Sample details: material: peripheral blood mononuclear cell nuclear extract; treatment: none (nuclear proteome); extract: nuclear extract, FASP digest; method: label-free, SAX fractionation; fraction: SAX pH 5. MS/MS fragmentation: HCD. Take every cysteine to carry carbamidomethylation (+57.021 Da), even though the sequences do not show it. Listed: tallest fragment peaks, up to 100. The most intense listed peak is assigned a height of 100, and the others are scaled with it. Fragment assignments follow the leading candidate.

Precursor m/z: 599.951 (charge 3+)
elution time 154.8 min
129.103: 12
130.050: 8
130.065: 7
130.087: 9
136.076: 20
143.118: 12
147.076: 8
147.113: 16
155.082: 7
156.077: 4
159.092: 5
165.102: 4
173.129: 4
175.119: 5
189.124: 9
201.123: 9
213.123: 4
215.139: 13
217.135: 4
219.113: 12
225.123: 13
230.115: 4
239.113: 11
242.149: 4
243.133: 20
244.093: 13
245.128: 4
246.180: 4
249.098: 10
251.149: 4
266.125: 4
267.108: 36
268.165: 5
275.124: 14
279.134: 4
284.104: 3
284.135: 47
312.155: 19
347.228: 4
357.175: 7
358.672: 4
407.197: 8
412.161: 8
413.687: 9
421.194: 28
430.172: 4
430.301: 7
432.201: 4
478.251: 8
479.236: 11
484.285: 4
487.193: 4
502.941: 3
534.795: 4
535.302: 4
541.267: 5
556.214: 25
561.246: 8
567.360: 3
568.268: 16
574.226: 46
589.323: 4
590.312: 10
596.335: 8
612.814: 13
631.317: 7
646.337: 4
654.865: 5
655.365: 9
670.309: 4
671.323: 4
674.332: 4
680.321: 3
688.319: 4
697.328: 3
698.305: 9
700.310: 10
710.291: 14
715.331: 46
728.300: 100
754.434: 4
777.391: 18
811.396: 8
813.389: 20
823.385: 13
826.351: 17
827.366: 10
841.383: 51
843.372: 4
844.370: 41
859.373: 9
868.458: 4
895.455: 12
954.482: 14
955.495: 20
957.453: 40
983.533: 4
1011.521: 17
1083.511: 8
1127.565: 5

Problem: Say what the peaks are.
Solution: 147.076: y1; 284.135: y2; 421.194: y3; 568.268: y4; 715.331: y5; 844.370: y6; 957.453: y7; 479.236: y7 2+; 1127.565: y9; 612.814: y10 2+; 267.108: b2; 430.172: b3; 487.193: b4; 574.226: b5; 728.300: b7; 841.383: b8; 1083.511: b10; 130.050: y1-NH3; 266.125: y2-H2O; 698.305: y5-NH3; 413.687: y6-H2O 2+; 249.098: b2-H2O; 412.161: b3-H2O; 556.214: b5-H2O; 710.291: b7-H2O; 680.321: b12-H2O 2+; 239.113: a2; 700.310: a7; 813.389: a8; 155.082: internal PG; 215.139: internal LE-CO; 225.123: internal LE-H2O; 243.133: internal LE; 268.165: internal PGI; 275.124: internal HH; 432.201: internal FFH; 561.246: internal EFFH; 136.076: Y immonium

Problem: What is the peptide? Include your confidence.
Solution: HEYGSPGILEFFHHQ (very strong)

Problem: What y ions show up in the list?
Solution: y1, y2, y3, y4, y5, y6, y7, y9 and y10.

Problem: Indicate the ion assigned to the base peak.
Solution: m/z 728.300 = b7; the first 7 residues (HEYGSPG), charge 1+.

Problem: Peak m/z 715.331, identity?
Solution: At m/z 715.331 the ion is y5, which denotes the last 5 residues (FFHHQ), charge 1+.